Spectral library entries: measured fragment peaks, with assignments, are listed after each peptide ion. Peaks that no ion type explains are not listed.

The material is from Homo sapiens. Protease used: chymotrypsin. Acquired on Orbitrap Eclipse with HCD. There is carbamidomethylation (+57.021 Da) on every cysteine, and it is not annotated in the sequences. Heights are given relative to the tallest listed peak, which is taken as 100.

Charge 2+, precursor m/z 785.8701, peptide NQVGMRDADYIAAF
120.080 [11.3] "imm(F)"
136.075 [29.4] "imm(Y)"
143.081 [7.0] "int AA"
166.085 [26.5] "y1"
185.127 [4.3] "int IA"
226.081 [7.0] "b2-NH3"
237.122 [13.6] "y2"
243.108 [18.4] "b2"
285.155 [4.9] "int QVG"
342.177 [5.8] "b3"
401.186 [5.7] "b7^2+"
494.219 [12.7] "b9^2+"
567.239 [7.6] "b10-NH3^2+"
575.753 [14.3] "b10^2+"
872.406 [5.0] "b8"
970.412 [5.3] "b9-NH3"
987.432 [72.3] "b9"
1133.471 [8.3] "b10-NH3"
1150.495 [100.0] "b10"
1229.573 [7.9] "y11"
1235.580 [21.1] "a11"
1263.579 [24.6] "b11"
1306.619 [11.9] "a12"
1328.635 [7.8] "y12"
1334.615 [14.4] "b12"
Confidence: very strong, 99%

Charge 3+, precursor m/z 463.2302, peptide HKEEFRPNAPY
120.080 [18.3] "imm(F)"
136.075 [14.0] "imm(Y)"
182.080 [14.0] "y1"
248.150 [13.6] "b2-H2O"
266.160 [29.1] "b2"
279.133 [86.1] "y2"
414.216 [8.0] "b6^2+"
519.759 [100.0] "b8^2+"
546.767 [22.7] "b9-NH3^2+"
555.277 [89.2] "b9^2+"
Confidence: very strong, 99%